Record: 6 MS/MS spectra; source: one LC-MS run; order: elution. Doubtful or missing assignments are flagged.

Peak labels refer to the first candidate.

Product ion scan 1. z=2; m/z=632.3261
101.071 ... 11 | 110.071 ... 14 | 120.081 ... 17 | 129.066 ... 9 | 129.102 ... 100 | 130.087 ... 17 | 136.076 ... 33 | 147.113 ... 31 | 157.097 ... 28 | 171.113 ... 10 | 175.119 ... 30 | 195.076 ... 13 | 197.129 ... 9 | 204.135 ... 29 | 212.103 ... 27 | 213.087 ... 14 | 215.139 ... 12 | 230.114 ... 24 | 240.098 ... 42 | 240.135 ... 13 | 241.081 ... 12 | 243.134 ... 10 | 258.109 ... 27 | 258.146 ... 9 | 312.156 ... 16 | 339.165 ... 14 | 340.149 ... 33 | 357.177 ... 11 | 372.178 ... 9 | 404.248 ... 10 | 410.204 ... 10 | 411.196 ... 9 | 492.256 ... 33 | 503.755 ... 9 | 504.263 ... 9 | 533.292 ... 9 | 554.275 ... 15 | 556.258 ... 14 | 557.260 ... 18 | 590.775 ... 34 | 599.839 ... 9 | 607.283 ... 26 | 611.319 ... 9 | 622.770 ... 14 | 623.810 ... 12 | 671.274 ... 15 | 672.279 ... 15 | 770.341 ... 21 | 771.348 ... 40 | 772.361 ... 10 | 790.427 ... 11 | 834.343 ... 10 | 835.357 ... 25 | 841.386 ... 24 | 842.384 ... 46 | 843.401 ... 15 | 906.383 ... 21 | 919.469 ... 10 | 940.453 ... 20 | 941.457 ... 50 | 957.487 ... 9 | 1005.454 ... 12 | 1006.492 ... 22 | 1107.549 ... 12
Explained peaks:
y1 +K: 147.113
y2 +G: 204.135
y4 +TV: 404.248
y5 +E: 533.292
y7 +EK: 790.427
y8 +E: 919.469
y9 +S: 1006.492
y9(2+): 503.755
y10 +T: 1107.549
y10(2+): 554.275
b1 +(+43.01)-L: 157.097
b2 +T: 258.146
y1-NH3: 130.087
b2-H2O: 240.135
b6-H2O(2+): 357.177
b7-H2O: 842.384
a1: 129.102
precursor-NH3(2+): 623.810
Proposed peptide: (+43.01)-LTSEEKETVGK
Confidence: 85%
Could also be: none in contention
Modifications: carbamylation on the N-terminus | Molecular formula: C52H90N14O22 | Mass error: +1.8 ppm | Bonds covered: 8 of 10 | Source protein: Tr-type G domain-containing protein (DPMN_107685, A0A9D4K7C8) | Location: 317-327

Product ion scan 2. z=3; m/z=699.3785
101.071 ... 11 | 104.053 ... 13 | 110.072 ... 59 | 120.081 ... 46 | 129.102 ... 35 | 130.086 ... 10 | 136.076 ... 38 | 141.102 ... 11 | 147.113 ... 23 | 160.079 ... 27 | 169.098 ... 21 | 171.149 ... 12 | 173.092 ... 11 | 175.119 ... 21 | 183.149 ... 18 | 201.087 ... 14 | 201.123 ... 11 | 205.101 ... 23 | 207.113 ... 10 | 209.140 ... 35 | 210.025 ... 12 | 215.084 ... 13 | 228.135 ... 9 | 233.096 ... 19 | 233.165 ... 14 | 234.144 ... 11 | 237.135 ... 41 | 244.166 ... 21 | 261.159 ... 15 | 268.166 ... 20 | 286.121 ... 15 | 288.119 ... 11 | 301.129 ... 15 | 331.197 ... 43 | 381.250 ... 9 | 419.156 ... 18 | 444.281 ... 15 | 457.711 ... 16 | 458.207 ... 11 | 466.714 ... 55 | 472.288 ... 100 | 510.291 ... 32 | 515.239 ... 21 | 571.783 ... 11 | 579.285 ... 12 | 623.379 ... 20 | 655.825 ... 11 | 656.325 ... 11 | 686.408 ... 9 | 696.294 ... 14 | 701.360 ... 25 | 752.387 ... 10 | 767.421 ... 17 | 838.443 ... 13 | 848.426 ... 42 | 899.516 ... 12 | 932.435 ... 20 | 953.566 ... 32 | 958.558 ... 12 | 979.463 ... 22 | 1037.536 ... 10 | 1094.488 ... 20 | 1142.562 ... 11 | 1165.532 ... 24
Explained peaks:
y1 +K: 147.113
y2 +S: 234.144
y3 +P: 331.197
y4 +I: 444.281
y6 +LE: 686.408
y9 +PAV: 953.566
b2 +HV: 237.135
b5 +IDN: 579.285
b8(2+) +HTD: 466.714
b9(2+) +P: 515.239
b10 +I: 1142.562
b10(2+): 571.783
b12(2+) +PA: 655.825
y1-H2O: 129.102
y1-NH3: 130.086
b8-H2O(2+): 457.711
a2: 209.140
internal-PAV: 268.166
internal-IPAV: 381.250
internal-PAVLE: 510.291
internal-PAVLEI: 623.379
imm. H: 110.072
b12(2+) 13C: 656.325
Proposed peptide: HVIDNHTDPIPAVLEIPSK picked at isotope +1
Confidence: 99%
Could also be: none in contention
Modifications: none | Molecular formula: C94H151N25O29 | Bonds covered: 11 of 18 | Source protein: V-type proton ATPase subunit F (DPMN_074274, A0A9D4BLF2) | Location: 79-97

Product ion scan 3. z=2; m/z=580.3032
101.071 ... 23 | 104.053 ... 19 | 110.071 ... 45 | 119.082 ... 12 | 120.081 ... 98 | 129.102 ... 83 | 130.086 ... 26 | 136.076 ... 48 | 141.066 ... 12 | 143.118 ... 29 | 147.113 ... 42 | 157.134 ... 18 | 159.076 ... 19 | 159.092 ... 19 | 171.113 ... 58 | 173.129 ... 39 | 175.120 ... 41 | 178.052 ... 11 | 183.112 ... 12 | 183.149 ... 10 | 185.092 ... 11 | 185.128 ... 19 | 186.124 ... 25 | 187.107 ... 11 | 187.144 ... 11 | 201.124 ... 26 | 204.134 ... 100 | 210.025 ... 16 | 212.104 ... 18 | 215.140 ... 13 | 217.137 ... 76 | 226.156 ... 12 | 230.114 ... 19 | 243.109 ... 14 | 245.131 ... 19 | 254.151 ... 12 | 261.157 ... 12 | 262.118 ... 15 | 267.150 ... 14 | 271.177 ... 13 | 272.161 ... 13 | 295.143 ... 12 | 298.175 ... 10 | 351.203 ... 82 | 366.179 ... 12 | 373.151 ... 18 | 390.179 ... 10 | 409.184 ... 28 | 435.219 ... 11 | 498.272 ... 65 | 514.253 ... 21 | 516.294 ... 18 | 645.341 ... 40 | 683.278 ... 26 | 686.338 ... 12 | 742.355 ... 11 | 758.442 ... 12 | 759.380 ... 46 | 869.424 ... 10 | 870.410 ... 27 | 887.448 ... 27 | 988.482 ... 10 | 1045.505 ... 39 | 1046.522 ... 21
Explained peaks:
y1 +K: 147.113
y2 +G: 204.134
y3 +F: 351.203
y4 +F: 498.272
y5 +F: 645.341
y6 +N: 759.380
y7 +Q: 887.448
y8 +T: 988.482
y9 +G: 1045.505
b2 +LG: 171.113
b3 +T: 272.161
y1-H2O: 129.102
y1-NH3: 130.086
y2-H2O: 186.124
y2-NH3: 187.107
y6-NH3: 742.355
y7-NH3: 870.410
b3-H2O: 254.151
a2: 143.118
internal-GT-H2O: 141.066
internal-GT: 159.076
internal-TQ-H2O: 212.104
internal-TQ: 230.114
internal-QN: 243.109
internal-NF: 262.118
internal-FF-CO: 267.150
internal-FF: 295.143
internal-QNF: 390.179
imm. Q: 101.071
imm. F: 120.081
Proposed peptide: LGTQNFFFGK picked at isotope +1
Confidence: 99%
Could also be: none in contention
Modifications: none | Molecular formula: C56H79N13O14 | Bonds covered: 9 of 9 | Source protein: Metaxin-2 (DPMN_078901, A0A9D3YS41) | Location: 195-204

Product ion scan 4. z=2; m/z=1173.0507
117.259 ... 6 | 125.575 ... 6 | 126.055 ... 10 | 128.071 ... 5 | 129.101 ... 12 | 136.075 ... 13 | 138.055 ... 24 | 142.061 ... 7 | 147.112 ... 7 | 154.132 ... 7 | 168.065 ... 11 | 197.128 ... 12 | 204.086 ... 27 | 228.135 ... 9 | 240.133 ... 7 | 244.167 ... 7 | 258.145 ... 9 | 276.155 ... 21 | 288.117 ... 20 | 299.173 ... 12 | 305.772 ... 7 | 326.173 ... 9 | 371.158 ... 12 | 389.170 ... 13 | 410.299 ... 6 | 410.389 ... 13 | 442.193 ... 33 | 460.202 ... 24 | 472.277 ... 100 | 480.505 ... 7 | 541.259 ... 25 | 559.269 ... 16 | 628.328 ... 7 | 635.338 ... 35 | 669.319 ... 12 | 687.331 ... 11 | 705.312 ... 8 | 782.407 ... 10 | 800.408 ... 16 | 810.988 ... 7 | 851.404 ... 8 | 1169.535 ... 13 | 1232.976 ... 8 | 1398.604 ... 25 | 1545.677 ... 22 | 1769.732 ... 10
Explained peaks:
y1 +K: 147.112
y2 +E: 276.155
y4 +PV: 472.277
y5 +Y: 635.338
y7 +SE: 851.404
y10 +GFN: 1169.535
y13 +GGN(+0.98): 1398.604
y14 +F: 1545.677
b4: 389.170
b5 +A: 460.202
b6 +V: 559.269
b7 +Q: 687.331
b8 +I: 800.408
y1-H2O: 129.101
y2-H2O: 258.145
b4-H2O: 371.158
b5-H2O: 442.193
b6-H2O: 541.259
b7-H2O: 669.319
b8-H2O: 782.407
internal-PV: 197.128
internal-VQ: 228.135
internal-ATD: 288.117
imm. Y: 136.075
Proposed peptide: TATDAVQIFGGN(+0.98)GFNSEYPVEK
Confidence: 90%
Could also be: none in contention
Modifications: deamidation on N12 | Molecular formula: C104H153N25O37 | Mass error: +0.4 ppm | Bonds covered: 12 of 21 | Source protein: Medium-chain specific acyl-CoA dehydrogenase, mitochondrial (DPMN_179568, A0A9D4IKW3) | Location: 370-391

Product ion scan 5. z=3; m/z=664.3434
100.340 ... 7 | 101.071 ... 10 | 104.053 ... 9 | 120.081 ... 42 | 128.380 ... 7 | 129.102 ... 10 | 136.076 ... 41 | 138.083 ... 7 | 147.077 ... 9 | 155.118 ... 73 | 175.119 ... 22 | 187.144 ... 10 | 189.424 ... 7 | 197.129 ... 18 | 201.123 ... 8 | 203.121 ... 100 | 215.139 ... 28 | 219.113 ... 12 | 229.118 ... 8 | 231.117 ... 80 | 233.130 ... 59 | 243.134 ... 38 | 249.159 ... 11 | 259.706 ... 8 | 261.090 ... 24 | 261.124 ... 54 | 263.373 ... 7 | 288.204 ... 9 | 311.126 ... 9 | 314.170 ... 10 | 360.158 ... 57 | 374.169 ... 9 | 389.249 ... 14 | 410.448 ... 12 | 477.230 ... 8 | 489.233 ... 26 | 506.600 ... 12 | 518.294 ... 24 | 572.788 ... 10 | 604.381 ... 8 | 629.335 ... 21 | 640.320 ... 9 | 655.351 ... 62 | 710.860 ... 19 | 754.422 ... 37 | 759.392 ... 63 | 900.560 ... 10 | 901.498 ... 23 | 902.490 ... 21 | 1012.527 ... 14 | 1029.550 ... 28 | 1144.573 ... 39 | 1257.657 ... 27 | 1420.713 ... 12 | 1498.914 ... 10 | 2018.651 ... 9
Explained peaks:
y1 +R: 175.119
y2 +L: 288.204
y3 +T: 389.249
y4 +E: 518.294
y5 +H: 655.351
y6 +V: 754.422
y7 +F: 901.498
y8 +Q: 1029.550
y9 +D: 1144.573
y9(2+): 572.788
y10 +L: 1257.657
y10(2+): 629.335
y11 +Y: 1420.713
y11(2+): 710.860
y12(2+) +P: 759.392
b2 +VM: 231.117
b3 +E: 360.158
y8-NH3: 1012.527
a2: 203.121
internal-TL-CO: 187.144
internal-TL-H2O: 197.129
internal-LD-CO: 201.123
internal-TL: 215.139
internal-LD: 229.118
internal-PY-CO: 233.130
internal-EL: 243.134
internal-ME: 261.090
internal-PY: 261.124
internal-PYLD: 489.233
imm. Q: 101.071
imm. M: 104.053
imm. F: 120.081
imm. Y: 136.076
Proposed peptide: VMELPYLDQFVHETLR picked at isotope +1
Confidence: 99%
Could also be: none in contention
Modifications: none | Molecular formula: C91H140N22O26S | Bonds covered: 14 of 15

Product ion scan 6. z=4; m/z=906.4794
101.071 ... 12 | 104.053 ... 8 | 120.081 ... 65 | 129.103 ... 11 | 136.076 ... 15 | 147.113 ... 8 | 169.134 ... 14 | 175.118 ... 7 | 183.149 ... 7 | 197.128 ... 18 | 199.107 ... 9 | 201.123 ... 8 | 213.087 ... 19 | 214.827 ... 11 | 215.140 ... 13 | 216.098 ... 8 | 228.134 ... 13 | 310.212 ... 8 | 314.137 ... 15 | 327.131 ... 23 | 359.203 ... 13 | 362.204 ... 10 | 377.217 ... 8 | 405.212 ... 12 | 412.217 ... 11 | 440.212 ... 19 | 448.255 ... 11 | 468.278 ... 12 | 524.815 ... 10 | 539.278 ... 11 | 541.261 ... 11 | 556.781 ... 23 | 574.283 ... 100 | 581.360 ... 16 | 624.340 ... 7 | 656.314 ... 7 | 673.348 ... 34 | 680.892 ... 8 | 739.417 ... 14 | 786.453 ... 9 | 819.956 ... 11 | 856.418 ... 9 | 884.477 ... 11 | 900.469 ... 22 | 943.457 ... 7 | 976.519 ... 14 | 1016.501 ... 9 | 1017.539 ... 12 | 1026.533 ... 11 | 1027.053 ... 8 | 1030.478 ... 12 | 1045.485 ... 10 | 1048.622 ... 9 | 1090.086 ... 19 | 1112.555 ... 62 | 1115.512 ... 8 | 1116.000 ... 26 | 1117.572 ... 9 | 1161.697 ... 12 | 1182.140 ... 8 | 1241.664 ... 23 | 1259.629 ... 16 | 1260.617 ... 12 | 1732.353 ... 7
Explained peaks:
y1 +K: 147.113
y3 +SQ: 362.204
y5 +PD: 574.283
y6 +V: 673.348
y8 +NI: 900.469
y10 +PD: 1112.555
y10(2+): 556.781
y11 +F: 1259.629
b21(2+): 1182.140
y1-H2O: 129.103
y6-NH3: 656.314
internal-PVL: 310.212
internal-PTD: 314.137
internal-PDN: 327.131
internal-PDNI: 440.212
internal-PDNIV: 539.278
internal-PTDVQ: 541.261
imm. Q: 101.071
imm. M: 104.053
imm. F: 120.081
Proposed peptide: KM(+15.99)HFNVPVLLSELNPTDVQLAFPDNIVPDSQK picked at isotope +1
Confidence: 40%
Could also be: KM(+15.99)HFNVPVLLSELN(+0.98)PTDVQLAFPDNIVPDSQK, probability 10%; KMHFNVPVLLSELNP(+15.99)TDVQLAFPDNIVPDSQK picked at isotope +1, probability 10%; KMHFNVP(+15.99)VLLSELNPTDVQLAFPDNIVPDSQK picked at isotope +1, probability 10%

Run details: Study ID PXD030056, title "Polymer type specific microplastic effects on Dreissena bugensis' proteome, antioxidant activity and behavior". In terms of species, the sample is from Dreissena rostriformis bugensis. The peptides result from digestion with trypsin. Measured on Q Exactive HF-X.